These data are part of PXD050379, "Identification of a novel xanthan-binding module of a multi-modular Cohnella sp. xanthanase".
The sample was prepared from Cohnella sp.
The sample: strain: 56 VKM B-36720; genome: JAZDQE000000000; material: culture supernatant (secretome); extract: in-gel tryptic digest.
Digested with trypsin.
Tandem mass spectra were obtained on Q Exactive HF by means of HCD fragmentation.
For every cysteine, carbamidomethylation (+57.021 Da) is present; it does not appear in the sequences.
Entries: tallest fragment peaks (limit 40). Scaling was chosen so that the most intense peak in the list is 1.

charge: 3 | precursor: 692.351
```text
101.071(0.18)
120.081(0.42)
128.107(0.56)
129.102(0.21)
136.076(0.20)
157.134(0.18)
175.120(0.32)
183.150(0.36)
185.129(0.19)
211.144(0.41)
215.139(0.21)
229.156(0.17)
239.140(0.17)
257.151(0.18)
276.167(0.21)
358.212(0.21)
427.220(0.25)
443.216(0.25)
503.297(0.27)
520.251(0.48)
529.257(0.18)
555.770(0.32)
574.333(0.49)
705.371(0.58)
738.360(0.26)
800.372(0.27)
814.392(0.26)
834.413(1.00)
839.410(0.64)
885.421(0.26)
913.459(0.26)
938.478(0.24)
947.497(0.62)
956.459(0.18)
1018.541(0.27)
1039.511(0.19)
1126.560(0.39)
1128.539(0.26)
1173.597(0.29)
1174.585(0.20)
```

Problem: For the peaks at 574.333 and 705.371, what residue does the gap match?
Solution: Peak-to-peak difference 131.038; matches methionine (M), residue mass 131.040.

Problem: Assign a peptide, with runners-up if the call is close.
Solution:
  AGNKGWEAAATAIEMANLTR (confidence 0.99)

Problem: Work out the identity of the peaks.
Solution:
175.120  y1 +R
276.167  y2 +T
503.297  y4 +NL
574.333  y5 +A
705.371  y6 +M
834.413  y7 +E
947.497  y8 +I
1018.541  y9 +A
814.392  b8
885.421  b9 +A
443.216  b9++
956.459  b10 +A
529.257  b11++ +T
1128.539  b12 +A
1173.597  y11-NH3
520.251  b11-H2O++
555.770  b12-H2O++
101.071  a2
157.134  internal-AI-CO
185.129  internal-AI
215.139  internal-LT

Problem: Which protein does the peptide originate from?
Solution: 6,7-dimethyl-8-ribityllumazine synthase (ribE, A0ABT6THV8, Cohnella hashimotonis), residues 133 to 152.

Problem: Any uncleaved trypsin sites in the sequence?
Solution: It contains 1, located after K4.